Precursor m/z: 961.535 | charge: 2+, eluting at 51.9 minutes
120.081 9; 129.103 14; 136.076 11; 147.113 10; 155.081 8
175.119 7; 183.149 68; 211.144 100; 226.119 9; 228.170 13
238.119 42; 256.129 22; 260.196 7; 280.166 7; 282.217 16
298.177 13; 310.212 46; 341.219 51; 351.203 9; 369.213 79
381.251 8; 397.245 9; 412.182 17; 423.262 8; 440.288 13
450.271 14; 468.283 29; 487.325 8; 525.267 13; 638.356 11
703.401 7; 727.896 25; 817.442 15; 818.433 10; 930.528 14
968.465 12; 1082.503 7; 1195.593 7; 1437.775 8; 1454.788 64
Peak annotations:
ion	m/z
y1+	147.113
y2+	260.196
y4+	487.325
y6+	703.401
y7+	817.442
y8+	930.528
y14+	1454.788
y14++	727.896
b3+	256.129
b4+	369.213
b5+	468.283
y1-H2O+	129.103
b3-H2O+	238.119
b4-H2O+	351.203
b5-H2O+	450.271
a4+	341.219
a5+	440.288
PG internal	155.081
PL-CO internal	183.149
PL internal	211.144
PGA internal	226.119
SPL-H2O internal	280.166
SPL internal	298.177
PLV internal	310.212
SPLV internal	397.245
PGAGE internal	412.182
PGAGEI internal	525.267
Best hit: ASPLVPGAGEIINTDNIIK [firm, 99%]
Molecular formula: C85H144N22O28
Share of listed intensity explained: 85%
Bonds covered: 9 of 18
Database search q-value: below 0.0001
Source protein: ATP-binding cassette sub-family D member 3 (Abcd3, P55096)
Location: 423-441
Protein's organism: Mus musculus
Precursor neutral mass: 1921.055 Da
Termini: one end was not made by the enzyme
Residues whose order the peaks leave open: A1-P3, P6-I11, T14-D15, N16-I17

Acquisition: The biological material was derived from Mus musculus. Experimental condition: material: kidney mitochondrial membranes; genotype: wild type; health: healthy; time: age 4-5 weeks. The protease here was trypsin. Peptides were fragmented with HCD and the spectra were recorded on Q Exactive HF.